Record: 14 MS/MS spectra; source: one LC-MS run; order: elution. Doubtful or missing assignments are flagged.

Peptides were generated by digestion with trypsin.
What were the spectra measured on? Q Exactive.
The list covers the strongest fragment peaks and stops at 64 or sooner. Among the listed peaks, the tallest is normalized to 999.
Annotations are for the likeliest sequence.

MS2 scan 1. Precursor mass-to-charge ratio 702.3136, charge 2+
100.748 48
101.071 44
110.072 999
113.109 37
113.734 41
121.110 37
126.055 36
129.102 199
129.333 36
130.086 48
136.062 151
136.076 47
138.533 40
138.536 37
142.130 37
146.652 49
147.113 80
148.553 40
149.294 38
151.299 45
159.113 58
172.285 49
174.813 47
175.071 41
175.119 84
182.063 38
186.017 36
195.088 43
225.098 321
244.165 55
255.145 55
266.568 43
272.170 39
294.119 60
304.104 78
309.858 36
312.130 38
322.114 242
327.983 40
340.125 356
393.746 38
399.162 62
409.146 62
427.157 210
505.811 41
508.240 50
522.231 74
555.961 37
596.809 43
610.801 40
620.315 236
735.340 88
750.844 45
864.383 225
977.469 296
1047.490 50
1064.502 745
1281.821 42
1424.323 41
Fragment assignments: y1 +R (175.119), y2 +P (272.170), y5 +YQG (620.315), y6 +D (735.340), y7 +E (864.383), y8 +I (977.469), y9 +S (1064.502), b3 +DSH (340.125), b4 +S (427.157), y2-NH3 (255.145), b3-H2O (322.114), b4-H2O (409.146), b5-H2O (522.231), a2 (175.071), a3 (312.130), a4 (399.162), internal-SH (225.098), imm Q (101.071), imm H (110.072), imm Y (136.076)
ID: DSHSIEDYQGPR
Est. probability: 99%
Not ruled out: none found
Formula: C58H86N18O23
Calculated monoisotopic mass: 1402.6113 Da
Error: +0.9 ppm
Matched intensity: 68%

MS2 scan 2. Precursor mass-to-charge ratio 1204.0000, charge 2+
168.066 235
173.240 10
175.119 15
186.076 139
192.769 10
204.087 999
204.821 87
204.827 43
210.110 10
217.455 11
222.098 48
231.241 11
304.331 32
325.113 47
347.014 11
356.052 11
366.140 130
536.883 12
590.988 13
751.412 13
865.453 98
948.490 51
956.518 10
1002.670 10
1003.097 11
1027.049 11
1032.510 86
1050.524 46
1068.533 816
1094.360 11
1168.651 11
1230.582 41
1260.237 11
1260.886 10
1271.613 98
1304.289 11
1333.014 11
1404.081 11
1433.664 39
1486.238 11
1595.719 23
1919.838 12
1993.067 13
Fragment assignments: no assignments
ID: no confident match

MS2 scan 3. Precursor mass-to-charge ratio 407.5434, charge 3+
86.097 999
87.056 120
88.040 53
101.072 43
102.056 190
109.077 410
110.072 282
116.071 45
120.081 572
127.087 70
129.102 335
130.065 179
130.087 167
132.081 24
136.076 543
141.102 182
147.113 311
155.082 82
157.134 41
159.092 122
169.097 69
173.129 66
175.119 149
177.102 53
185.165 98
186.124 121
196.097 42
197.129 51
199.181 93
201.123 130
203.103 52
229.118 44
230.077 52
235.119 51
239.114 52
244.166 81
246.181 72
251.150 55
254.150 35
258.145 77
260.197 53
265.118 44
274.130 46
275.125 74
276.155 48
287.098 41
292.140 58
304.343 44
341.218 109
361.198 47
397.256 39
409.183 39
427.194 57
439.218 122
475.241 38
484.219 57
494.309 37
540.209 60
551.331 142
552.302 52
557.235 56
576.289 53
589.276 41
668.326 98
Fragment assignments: y1 +K (147.113), y2 +E (276.155), y3 +Y (439.218), y4 +I (552.302), b4 (427.194), y1-H2O (129.102), y1-NH3 (130.087), y2-H2O (258.145), b4-H2O (409.183), imm L/I (86.097), imm E (102.056), imm H (110.072), imm Y (136.076)
ID: STHTLEIYEK
Est. probability: 90%
Not ruled out: none found
Formula: C54H85N13O19
Calculated monoisotopic mass: 1219.6085 Da
Error: -0.1 ppm
Matched intensity: 42%

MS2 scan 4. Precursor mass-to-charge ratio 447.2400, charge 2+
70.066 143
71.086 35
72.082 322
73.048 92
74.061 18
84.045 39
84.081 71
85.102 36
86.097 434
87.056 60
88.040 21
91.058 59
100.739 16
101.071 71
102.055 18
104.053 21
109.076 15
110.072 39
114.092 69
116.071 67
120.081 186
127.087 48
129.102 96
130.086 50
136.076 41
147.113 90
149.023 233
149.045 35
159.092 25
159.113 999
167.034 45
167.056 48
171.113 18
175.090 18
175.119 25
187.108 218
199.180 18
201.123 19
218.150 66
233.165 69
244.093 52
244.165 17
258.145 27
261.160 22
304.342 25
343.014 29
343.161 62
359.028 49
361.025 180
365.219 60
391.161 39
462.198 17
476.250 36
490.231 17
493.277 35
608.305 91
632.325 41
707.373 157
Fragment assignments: y1 +K (147.113), y2 +A (218.150), y3 +F (365.219), y4 +Q (493.277), y5 +D (608.305), y6 +V (707.373), b2 +SV (187.108), y1-H2O (129.102), y1-NH3 (130.086), y2-NH3 (201.123), y4-NH3 (476.250), a2 (159.113), internal-DQ (244.093), internal-VDQ (343.161), internal-DQF (391.161), internal-DQFA (462.198), internal-VDQF (490.231), imm V (72.082), imm Q-NH3 (84.045), imm K-NH3 (84.081), imm D (88.040), imm Q (101.071), imm F (120.081)
ID: SVVDQFAK
Est. probability: 98%
Not ruled out: none found
Formula: C40H64N10O13
Calculated monoisotopic mass: 892.4654 Da
Error: +0.0 ppm
Matched intensity: 57%

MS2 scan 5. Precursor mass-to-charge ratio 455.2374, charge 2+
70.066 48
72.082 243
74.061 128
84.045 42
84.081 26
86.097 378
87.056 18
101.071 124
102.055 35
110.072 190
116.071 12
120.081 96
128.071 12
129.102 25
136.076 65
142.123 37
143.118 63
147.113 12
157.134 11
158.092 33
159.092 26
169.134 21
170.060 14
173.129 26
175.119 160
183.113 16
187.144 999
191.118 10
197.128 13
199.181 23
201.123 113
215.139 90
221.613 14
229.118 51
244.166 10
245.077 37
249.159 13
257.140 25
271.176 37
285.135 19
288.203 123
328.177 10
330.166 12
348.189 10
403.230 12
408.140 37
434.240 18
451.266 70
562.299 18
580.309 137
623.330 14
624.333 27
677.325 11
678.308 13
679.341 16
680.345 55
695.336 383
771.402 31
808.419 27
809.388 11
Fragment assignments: no assignments
ID: no peptide assigned

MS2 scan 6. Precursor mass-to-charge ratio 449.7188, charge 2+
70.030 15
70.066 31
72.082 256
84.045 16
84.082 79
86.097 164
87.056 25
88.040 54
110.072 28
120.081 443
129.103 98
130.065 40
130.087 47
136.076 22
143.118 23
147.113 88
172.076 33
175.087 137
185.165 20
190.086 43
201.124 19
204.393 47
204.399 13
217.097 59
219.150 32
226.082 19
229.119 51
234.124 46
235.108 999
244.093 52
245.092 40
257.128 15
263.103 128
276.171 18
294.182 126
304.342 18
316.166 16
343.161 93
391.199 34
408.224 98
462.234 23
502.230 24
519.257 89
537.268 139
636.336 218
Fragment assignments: y1 +K (147.113), y2 +F (294.182), y3 +N (408.224), y4 +E (537.268), y5 +V (636.336), b2 +DF (263.103), y1-H2O (129.103), y1-NH3 (130.087), y2-H2O (276.171), y3-NH3 (391.199), y4-H2O (519.257), b2-H2O (245.092), a1 (88.040), a2 (235.108), internal-VE-CO (201.124), internal-EN-H2O (226.082), internal-VE (229.119), internal-EN (244.093), internal-VEN (343.161), imm V (72.082), imm E-H2O (84.045), imm K-NH3 (84.082), imm N (87.056), imm F (120.081)
ID: DFVENFK
Est. probability: 90%
Not ruled out: none found
Formula: C42H59N9O13
Calculated monoisotopic mass: 897.4232 Da
Error: -0.2 ppm
Matched intensity: 79%

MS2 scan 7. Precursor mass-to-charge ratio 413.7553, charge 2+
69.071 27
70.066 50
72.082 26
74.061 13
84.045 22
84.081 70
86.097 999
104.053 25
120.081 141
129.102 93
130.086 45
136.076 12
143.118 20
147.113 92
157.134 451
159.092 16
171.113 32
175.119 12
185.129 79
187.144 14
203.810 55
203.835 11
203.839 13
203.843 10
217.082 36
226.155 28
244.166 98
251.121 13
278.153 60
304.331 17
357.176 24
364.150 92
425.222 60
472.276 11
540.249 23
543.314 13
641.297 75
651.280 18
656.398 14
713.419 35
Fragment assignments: y1 +K (147.113), y2 +P (244.166), y4 +DL (472.276), y5 +A (543.314), y6 +L (656.398), y7 +G (713.419), b2 +IG (171.113), y1-H2O (129.102), y1-NH3 (130.086), y2-H2O (226.155), a2 (143.118), internal-LA-CO (157.134), internal-LA (185.129), internal-GLAD (357.176), imm P (70.066), imm K-NH3 (84.081), imm L/I (86.097)
ID: IGLADLPK
Est. probability: 90%
Not ruled out: none found
Formula: C38H67N9O11
Calculated monoisotopic mass: 825.4960 Da
Error: +0.1 ppm
Matched intensity: 73%

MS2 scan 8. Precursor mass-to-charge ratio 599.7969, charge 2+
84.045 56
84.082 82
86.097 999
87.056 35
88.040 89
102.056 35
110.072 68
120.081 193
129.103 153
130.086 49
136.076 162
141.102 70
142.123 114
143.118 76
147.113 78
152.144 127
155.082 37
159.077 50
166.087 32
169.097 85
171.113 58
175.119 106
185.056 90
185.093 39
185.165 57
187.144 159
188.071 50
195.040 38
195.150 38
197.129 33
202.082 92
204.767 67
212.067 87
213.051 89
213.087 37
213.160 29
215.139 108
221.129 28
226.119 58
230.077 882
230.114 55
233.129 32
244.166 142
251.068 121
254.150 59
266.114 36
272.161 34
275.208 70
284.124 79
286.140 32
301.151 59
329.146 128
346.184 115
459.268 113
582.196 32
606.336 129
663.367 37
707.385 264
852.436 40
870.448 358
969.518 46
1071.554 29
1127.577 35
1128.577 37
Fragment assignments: no assignments
ID: unknown

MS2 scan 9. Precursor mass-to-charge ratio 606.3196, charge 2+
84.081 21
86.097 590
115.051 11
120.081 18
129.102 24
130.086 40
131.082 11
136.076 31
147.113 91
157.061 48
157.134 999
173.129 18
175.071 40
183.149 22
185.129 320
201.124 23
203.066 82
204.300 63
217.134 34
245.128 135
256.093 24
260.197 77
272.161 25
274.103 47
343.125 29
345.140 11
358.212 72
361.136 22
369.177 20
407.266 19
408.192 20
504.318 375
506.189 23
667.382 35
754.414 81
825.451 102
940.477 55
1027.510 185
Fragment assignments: no assignments
ID: none found

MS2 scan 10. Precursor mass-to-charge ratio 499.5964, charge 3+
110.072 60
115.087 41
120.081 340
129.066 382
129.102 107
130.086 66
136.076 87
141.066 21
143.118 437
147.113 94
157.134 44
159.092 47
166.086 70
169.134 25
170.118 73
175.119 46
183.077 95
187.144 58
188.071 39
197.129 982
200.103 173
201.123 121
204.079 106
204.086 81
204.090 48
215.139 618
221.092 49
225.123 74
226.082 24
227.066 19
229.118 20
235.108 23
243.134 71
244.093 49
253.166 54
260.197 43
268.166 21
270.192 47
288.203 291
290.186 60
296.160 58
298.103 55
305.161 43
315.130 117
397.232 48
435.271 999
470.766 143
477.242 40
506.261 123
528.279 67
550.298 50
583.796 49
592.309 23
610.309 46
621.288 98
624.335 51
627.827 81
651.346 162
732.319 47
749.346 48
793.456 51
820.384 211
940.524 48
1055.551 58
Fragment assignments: y1 +R (175.119), y2 +L (288.203), y3 +F (435.271), y7 (940.524), y7²⁺ (470.766), y8 +D (1055.551), y8²⁺ (528.279), b2 +AQ (200.103), y2-H2O (270.192), b2-NH3 (183.077), imm F (120.081)
ID: AQELDRAFMFLR
Est. probability: 55%
Not ruled out: something else 45%

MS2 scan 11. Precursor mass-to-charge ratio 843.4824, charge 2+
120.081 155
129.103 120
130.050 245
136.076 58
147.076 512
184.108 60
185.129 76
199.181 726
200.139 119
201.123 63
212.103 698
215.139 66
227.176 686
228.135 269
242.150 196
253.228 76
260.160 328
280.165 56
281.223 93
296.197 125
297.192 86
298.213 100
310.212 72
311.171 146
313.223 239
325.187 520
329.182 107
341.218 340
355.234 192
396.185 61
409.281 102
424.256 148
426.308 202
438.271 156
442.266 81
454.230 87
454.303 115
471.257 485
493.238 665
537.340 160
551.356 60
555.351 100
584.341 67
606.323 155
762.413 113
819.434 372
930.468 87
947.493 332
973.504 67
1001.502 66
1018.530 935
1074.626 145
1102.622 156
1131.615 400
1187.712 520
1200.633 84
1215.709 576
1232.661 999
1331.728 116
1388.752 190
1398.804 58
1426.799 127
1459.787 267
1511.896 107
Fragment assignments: no assignments
ID: unidentified

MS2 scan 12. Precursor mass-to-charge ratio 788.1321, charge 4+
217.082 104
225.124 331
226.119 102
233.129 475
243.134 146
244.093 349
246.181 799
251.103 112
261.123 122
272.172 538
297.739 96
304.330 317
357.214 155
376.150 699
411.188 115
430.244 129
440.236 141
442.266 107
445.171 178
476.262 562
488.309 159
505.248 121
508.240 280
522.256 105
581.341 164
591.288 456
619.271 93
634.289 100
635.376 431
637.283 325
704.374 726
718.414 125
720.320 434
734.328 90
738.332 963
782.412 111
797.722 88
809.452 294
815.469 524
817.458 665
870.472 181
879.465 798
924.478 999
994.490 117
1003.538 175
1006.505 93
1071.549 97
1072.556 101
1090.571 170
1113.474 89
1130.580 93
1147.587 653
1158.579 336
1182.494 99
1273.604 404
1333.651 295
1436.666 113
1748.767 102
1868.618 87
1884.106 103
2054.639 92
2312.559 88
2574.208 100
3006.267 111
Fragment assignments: y2 +VK (246.181), y4 +LE (488.309), y5 +F (635.376), y6 +M[+15.9949] (782.412), y7 +P (879.465), y7²⁺ (440.236), y8 +D (994.490), b2 +TD (217.082), b4 +KY (508.240), b5 +E (637.283), b6 +T (738.332), b9 +PYD (1113.474), y3-H2O (357.214), y6-CH4SO (718.414), y7-CH4SO (815.469), b5-H2O (619.271), b6-H2O (720.320), b10-H2O (1182.494), internal-PYD (376.150), internal-PM[+15.9949]FL (505.248), internal-KYET (522.256), internal-PVRLD (581.341), internal-PM[+15.9949]FLE (634.289)
ID: TDKYETPYDSFPVRLDLDDPM[+15.9949]FLEVK
Est. probability: 90%
Not ruled out: none found
Formula: C143H213N31O47S
Calculated monoisotopic mass: 3148.4951 Da
Error: +1.3 ppm
Matched intensity: 40%
Another precursor seems to contribute: ELGEGSWLLDGFPR [z=2] - b2 (243.134), y2 (272.172), y4 (476.262), y5 (591.288), y6 (704.374), y7 (817.458), y8 (1003.538), y9 (1090.571), y10 (1147.587), y12 (1333.651)

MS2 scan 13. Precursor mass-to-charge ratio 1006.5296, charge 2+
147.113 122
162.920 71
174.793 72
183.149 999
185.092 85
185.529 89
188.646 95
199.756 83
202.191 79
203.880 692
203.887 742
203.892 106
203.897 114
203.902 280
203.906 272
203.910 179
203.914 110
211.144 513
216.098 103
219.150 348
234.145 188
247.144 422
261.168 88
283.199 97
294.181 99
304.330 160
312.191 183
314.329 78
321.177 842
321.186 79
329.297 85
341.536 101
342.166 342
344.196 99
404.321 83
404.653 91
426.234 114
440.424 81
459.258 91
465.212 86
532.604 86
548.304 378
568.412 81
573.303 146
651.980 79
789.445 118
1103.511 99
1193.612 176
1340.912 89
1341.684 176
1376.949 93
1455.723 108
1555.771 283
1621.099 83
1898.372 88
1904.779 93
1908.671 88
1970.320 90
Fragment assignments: y1 +K (147.113), y2 +S (234.145), y3 +S (321.177), y5 +NI (548.304), y7 +QI (789.445), y8²⁺ +Q (459.258), y10 +FE (1193.612), y13 +TNF (1555.771), b2 +VF (247.144), b3 +P (344.196), a2 (219.150), internal-PIT-H2O (294.181), internal-PIT (312.191), internal-PITN (426.234), internal-PITNF (573.303)
ID: VFPITNFFEQQINISSK
Est. probability: 99%
Not ruled out: none found
Formula: C94H142N22O27
Calculated monoisotopic mass: 2011.0415 Da
Error: +1.6 ppm
Matched intensity: 33%

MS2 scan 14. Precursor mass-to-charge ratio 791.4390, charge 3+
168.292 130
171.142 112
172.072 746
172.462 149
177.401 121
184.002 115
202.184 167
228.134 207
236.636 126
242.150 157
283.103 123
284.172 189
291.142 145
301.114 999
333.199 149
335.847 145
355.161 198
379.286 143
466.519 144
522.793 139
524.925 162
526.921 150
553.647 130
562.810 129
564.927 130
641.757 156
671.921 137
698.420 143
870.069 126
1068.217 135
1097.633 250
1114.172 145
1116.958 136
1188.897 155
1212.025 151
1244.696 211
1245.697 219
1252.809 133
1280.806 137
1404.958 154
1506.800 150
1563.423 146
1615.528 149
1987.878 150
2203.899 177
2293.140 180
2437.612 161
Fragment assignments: y2 +HK (284.172), y6 (698.420), y10 (1097.633), y11 +F (1244.696), b2 +NG (172.072), b3 +E (301.114), b3-H2O (283.103), internal-LGA (242.150), y11 isotope (1245.697)
ID: NGEVLLGALNFFTANLTTLVHK
Est. probability: 90%
Not ruled out: none found
Formula: C109H174N28O31
Calculated monoisotopic mass: 2371.2900 Da
Error: +2.2 ppm
Matched intensity: 35%